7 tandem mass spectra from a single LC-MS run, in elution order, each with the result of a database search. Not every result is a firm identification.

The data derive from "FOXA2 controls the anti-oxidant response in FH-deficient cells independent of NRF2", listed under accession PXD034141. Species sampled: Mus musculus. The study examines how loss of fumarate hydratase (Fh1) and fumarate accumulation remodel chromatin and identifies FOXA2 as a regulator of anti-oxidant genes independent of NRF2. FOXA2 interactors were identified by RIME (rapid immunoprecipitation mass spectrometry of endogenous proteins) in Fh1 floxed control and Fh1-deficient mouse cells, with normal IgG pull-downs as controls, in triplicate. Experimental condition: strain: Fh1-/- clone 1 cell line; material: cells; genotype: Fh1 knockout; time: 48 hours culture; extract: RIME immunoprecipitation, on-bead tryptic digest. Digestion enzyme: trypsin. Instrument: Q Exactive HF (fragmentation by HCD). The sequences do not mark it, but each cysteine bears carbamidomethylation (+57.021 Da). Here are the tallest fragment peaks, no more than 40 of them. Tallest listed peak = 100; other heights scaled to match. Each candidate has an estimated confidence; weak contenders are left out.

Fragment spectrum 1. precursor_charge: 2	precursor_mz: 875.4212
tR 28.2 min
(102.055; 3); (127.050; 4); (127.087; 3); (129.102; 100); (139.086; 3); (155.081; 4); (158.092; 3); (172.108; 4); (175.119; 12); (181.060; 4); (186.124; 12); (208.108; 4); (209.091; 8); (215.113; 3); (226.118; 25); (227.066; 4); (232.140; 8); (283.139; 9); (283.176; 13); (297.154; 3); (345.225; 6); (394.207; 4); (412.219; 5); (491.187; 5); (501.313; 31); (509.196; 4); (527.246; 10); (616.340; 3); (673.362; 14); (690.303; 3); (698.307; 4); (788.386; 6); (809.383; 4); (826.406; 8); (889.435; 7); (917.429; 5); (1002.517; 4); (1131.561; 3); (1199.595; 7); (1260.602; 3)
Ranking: {"MKTEEELAKEEQER": "90%"}
Mods: none
Calculated mass: 1748.8251 Da
Bonds covered: 6 of 13
Precursor neutral mass: 1748.828 Da
Identified fragments: 102.06 imm(E), 158.09 y1-NH3, 175.12 y1, 690.30 y5, 889.44 y7, 1002.52 y8, 1131.56 y9, 1260.60 y10

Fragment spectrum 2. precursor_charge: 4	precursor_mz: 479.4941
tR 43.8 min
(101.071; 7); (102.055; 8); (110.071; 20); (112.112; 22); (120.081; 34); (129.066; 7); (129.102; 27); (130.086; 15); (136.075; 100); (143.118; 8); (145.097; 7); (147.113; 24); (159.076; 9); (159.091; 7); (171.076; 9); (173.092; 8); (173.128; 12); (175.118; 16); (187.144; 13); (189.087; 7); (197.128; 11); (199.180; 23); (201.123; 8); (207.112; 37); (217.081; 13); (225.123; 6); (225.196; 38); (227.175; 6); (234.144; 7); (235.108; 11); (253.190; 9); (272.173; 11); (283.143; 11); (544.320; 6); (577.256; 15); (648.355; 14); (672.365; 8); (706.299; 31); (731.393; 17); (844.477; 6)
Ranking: {"AYTDAASLEAHLSTHTVK": "60%"}
Precursor neutral mass: 1913.947 Da
Identified fragments: 102.06 imm(E), 110.07 imm(H), 129.10 y1-H2O, 130.09 y1-NH3, 136.08 imm(Y), 147.11 y1, 207.11 a2, 235.11 b2, 672.37 y6

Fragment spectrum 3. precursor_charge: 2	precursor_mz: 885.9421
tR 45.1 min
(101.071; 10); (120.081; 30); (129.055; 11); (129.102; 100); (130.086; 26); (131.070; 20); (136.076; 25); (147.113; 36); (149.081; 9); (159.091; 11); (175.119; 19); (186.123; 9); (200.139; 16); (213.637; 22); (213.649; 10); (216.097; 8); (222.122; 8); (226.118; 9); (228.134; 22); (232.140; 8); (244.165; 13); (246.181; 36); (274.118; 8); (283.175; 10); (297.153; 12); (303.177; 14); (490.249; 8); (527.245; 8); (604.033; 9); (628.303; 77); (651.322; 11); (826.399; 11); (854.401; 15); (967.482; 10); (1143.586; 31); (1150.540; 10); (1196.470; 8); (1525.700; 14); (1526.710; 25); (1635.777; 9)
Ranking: {"NRIEDPEINSIEDVK": "90%"}
Mods: none
Calculated mass: 1769.8796 Da
Bonds covered: 6 of 14
Precursor neutral mass: 1769.870 Da
Identified fragments: 129.10 y1-H2O, 130.09 y1-NH3, 147.11 y1, 246.18 y2, 490.25 y4, 628.30 b5, 826.40 a7, 854.40 b7, 967.48 b8, 1143.59 y10, 1150.54 b10-H2O, 1525.70 b13, 1526.71 b13 13C

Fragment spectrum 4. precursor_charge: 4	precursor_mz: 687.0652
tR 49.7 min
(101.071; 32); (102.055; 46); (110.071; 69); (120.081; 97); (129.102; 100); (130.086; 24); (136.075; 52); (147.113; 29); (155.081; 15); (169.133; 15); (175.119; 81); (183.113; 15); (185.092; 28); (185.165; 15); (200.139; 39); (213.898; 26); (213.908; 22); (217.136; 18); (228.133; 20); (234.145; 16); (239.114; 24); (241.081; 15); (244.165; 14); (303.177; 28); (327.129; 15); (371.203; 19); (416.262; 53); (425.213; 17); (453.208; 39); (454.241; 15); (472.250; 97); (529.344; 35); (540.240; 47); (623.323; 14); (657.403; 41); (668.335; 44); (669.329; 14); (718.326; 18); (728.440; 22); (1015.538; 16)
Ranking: {"QSQQEVEEEEREEEEEAQIIQR": "90%"}
Mods: none
Calculated mass: 2744.2373 Da
Bonds covered: 6 of 21
Precursor neutral mass: 2744.232 Da
Identified fragments: 101.07 a1, 102.06 imm(E), 175.12 y1, 303.18 y2, 327.13 b3-NH3, 416.26 y3, 529.34 y4, 657.40 y5, 728.44 y6

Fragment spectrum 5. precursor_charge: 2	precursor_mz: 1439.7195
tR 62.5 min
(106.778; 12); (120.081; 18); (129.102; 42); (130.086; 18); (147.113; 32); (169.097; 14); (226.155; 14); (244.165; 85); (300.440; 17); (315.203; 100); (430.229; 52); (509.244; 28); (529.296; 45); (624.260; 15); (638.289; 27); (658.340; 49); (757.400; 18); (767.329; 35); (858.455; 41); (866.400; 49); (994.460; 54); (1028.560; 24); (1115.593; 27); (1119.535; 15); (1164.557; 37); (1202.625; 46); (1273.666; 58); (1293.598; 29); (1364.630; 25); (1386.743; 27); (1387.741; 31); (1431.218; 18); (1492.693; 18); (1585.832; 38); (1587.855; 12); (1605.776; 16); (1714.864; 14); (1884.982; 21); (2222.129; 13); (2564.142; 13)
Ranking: {"KNHEEEVQGLEAQIASSGLTVEVDAPK": "99%"}
Mods: none
Calculated mass: 2877.4356 Da
Bonds covered: 21 of 26
Precursor neutral mass: 2877.424 Da
Identified fragments: 129.10 y1-H2O, 130.09 y1-NH3, 147.11 y1, 169.10 int. AP, 226.16 y2-H2O, 244.17 y2, 315.20 y3, 430.23 y4, 509.24 b4, 529.30 y5, 638.29 b5, 658.34 y6, 757.40 y7, 767.33 b6, 858.46 y8, 866.40 b7, 994.46 b8, 1028.56 y10, 1115.59 y11, 1164.56 b10, 1202.63 y12, 1273.67 y13, 1293.60 b11, 1364.63 b12, 1386.74 y14, 1387.74 y14 13C, 1431.22 p-NH3 2+, 1492.69 b13, 1585.83 y16, 1605.78 b14, 1714.86 y17, 1884.98 y19

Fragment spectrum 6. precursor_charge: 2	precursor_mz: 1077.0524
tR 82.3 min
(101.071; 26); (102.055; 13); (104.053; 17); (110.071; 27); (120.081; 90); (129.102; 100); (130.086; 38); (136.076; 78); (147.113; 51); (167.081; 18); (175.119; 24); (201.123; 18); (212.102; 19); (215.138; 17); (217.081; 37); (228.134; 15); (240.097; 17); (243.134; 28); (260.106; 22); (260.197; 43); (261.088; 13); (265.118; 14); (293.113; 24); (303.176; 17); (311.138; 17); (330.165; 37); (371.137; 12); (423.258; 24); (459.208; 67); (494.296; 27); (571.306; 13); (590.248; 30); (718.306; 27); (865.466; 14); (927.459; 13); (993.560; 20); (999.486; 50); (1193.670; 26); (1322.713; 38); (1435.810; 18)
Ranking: {"TDLEMQIESLKEELAYLK": "99%"}
Mods: none
Calculated mass: 2152.0973 Da
Bonds covered: 13 of 17
Precursor neutral mass: 2152.090 Da
Identified fragments: 101.07 imm(Q), 102.06 imm(E), 104.05 imm(M), 129.10 y1-H2O, 130.09 y1-NH3, 136.08 imm(Y), 147.11 y1, 201.12 int. SL, 215.14 int. LE-CO, 217.08 b2, 243.13 int. LE, 260.11 int. MQ, 260.20 y2, 261.09 int. EM, 330.17 b3, 423.26 y3, 459.21 b4, 494.30 y4, 590.25 b5, 718.31 b6, 865.47 y7, 993.56 y8, 1193.67 y10, 1322.71 y11, 1435.81 y12

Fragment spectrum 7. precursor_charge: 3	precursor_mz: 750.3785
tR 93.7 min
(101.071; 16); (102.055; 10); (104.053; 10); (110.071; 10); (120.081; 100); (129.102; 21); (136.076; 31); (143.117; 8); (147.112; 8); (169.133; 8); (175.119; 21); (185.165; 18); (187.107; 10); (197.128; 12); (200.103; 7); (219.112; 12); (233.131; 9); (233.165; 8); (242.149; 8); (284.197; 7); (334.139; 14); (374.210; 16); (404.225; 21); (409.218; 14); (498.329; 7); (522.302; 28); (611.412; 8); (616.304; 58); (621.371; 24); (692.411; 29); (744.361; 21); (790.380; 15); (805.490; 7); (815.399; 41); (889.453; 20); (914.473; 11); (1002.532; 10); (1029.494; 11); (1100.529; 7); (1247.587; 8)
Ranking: {"M(+15.99)LIAMVDVIFADVAQPDQTR": "95%"}
Mods: oxidation on M1
Calculated mass: 2248.1232 Da
Bonds covered: 12 of 19
Precursor neutral mass: 2248.114 Da
Identified fragments: 101.07 imm(Q), 104.05 imm(M), 120.08 imm(F), 175.12 y1, 197.13 b2-CH4SO, 200.10 int. AQ, 219.11 int. FA, 233.13 a2, 334.14 int. FAD, 374.21 b3, 404.23 y3, 616.30 y5, 744.36 y6, 790.38 b7, 815.40 y7, 889.45 b8, 914.47 y8, 1002.53 b9, 1029.49 y9, 1100.53 y10, 1247.59 y11